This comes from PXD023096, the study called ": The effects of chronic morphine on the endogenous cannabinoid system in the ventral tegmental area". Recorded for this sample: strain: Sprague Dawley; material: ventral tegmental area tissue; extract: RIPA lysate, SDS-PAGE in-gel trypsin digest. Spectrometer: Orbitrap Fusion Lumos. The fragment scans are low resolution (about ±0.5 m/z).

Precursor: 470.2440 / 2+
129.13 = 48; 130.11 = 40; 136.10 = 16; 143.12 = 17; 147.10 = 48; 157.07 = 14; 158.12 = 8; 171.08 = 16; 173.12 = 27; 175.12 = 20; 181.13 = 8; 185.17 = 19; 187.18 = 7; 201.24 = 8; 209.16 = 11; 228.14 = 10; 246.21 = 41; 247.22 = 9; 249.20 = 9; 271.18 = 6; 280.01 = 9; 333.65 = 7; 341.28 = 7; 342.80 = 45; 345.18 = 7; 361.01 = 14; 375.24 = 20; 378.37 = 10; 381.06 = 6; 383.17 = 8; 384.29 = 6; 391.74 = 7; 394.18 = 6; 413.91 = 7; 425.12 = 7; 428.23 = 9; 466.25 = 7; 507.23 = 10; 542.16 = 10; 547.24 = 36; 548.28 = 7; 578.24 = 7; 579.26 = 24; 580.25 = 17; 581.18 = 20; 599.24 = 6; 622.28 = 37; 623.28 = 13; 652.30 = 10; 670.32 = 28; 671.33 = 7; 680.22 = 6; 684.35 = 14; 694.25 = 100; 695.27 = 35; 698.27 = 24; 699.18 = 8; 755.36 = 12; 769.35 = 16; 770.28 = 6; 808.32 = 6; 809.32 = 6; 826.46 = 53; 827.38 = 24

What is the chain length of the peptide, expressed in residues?
7 residues in total.

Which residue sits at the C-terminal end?
Arginine, R.

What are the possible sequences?
1. LRKT[+79.9663]DAR (prob. 0.99)

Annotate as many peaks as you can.
y1 175.12, y2 246.21, y4 542.16, y5 670.32, y6 826.46, y6++ 413.91, b4 579.26, b5 694.25, y1-H2O 157.07, y2-H2O 228.14, y5-H2O 652.30, y6-H2O 808.32, y5 13C 671.33, b5 13C 695.27, y6 13C 827.38

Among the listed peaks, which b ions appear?
b4 and b5.

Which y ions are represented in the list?
y1, y2, y4, y5 and y6.

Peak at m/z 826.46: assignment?
The ion at m/z 826.46 is y6, corresponding to the last 6 residues (RKTDAR), charge 1+.